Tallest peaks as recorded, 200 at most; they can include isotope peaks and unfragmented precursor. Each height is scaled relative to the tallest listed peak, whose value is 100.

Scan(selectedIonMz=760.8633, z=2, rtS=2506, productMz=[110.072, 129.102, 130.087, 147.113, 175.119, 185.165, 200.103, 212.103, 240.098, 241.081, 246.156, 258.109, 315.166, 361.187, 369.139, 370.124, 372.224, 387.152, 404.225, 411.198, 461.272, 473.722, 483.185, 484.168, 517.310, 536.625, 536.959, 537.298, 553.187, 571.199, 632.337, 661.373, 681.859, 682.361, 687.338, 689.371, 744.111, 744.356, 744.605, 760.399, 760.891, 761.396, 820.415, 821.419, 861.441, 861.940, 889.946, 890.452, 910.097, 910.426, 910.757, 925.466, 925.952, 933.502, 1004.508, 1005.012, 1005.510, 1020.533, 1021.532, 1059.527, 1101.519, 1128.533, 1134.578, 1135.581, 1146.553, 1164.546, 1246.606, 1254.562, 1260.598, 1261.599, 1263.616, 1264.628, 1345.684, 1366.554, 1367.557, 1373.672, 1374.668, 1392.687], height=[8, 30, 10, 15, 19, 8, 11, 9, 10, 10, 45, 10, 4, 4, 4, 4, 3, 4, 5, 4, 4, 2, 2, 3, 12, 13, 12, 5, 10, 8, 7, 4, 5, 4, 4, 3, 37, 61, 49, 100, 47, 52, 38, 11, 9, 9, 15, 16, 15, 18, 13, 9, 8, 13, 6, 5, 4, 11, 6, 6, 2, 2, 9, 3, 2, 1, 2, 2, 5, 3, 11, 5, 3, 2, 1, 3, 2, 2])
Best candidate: QEENSLTSDLQTR 0.99
Modified residues: none
Formula: C60H101N19O27
Theoretical neutral mass: 1519.7114 Da
Bond coverage: 9 of 12
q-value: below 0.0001
Protein: Chromatin remodeling regulator CECR2 (Cecr2, E9Q2Z1)
Location: 220-232
Stretches of unproven order: Q1-E2, T7-S8, Q11-T12
Peak identities: 175.119 is y1 | 240.098 is b2-18 | 241.081 is b2-17 | 258.109 is b2 | 315.166 is internal-NSL | 369.139 is b3-18 | 370.124 is b3-17 | 387.152 is b3 | 404.225 is y3 | 483.185 is b4-18 | 484.168 is b4-17 | 517.310 is y4 | 571.199 is b5-17 | 632.337 is y5 | 820.415 is y7 | 821.419 is y7 M+1 | 933.502 is y8 | 1020.533 is y9 | 1021.532 is y9 M+1 | 1134.578 is y10 | 1135.581 is y10 M+1 | 1263.616 is y11 | 1264.628 is y11 M+1

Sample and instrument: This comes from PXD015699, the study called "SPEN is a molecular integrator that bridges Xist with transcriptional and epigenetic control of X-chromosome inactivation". The sample material stems from Mus musculus. Digest: trypsin. Instrument and fragmentation method: Q Exactive HF-X, HCD.